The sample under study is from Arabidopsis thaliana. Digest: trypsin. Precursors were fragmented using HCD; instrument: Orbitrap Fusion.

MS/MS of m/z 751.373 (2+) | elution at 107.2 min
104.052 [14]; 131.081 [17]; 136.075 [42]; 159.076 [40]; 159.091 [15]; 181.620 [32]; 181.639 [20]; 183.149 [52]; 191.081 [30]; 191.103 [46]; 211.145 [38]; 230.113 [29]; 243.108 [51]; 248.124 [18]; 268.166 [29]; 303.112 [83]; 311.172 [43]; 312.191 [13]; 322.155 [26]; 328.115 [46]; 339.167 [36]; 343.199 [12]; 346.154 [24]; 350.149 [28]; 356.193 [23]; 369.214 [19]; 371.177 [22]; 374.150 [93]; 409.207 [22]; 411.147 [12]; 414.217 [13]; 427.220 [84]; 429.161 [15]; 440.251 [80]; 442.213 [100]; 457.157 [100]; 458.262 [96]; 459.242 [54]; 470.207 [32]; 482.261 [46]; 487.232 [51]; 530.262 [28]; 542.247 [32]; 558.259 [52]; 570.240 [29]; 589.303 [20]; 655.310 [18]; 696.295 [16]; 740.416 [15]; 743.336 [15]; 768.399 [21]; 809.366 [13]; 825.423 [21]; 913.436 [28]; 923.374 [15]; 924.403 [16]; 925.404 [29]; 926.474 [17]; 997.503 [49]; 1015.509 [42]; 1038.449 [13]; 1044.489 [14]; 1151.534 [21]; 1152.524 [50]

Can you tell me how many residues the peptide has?
The peptide has 15 residues.

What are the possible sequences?
#1 MGNALPLTDMPLGTA (0.99)

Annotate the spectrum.
104.052 M immonium, 191.103 y2, 230.113 y3-H2O, 243.108 internal GNA, 248.124 y3, 268.166 internal PLG, 303.112 b3, 312.191 internal PLT, 343.199 y4-H2O, 346.154 a4, 356.193 internal GNAL, 369.214 internal PLGT, 374.150 b4, 427.220 internal PLTD, 440.251 y5-H2O, 458.262 y5, 459.242 a5, 470.207 b5-NH3, 487.232 b5, 558.259 internal PLTDM, 589.303 y6, 655.310 internal PLTDMP, 913.436 b9, 997.503 y10-H2O, 1015.509 y10, 1044.489 b10

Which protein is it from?
Large ribosomal subunit protein uL2cz/uL2cy (rpl2-A, P56791), residues 124 to 138 (not unique: other genes encoding it, 1).

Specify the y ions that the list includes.
y2, y3, y5, y6 and y10.